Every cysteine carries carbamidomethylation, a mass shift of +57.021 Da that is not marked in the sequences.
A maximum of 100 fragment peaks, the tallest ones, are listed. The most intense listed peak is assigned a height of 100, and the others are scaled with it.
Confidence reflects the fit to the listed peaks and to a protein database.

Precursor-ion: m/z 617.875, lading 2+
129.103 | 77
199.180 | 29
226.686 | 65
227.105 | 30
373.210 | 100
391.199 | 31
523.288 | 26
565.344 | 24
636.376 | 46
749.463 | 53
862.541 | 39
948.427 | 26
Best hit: PPTNIIIIPEK
Estimated confidence: 80%
Observed mass: 1233.735 Da
Matched peaks:
y1-18: 129.103
int(PE): 227.105
y3: 373.210
b5: 523.288
b6: 636.376
b7: 749.463
b8: 862.541

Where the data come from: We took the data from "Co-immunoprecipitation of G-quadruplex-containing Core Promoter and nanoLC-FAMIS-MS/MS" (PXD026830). The sample derives from Homo sapiens. Sample conditions: strain: HEK293T; material: nuclear extract; extract: pull-down with biotinylated G4-containing core promoter DNA; treatment: vehicle (DMSO). The proteins were cleaved with trypsin. Fragmentation was carried out by HCD, with Orbitrap Exploris 480 as the instrument.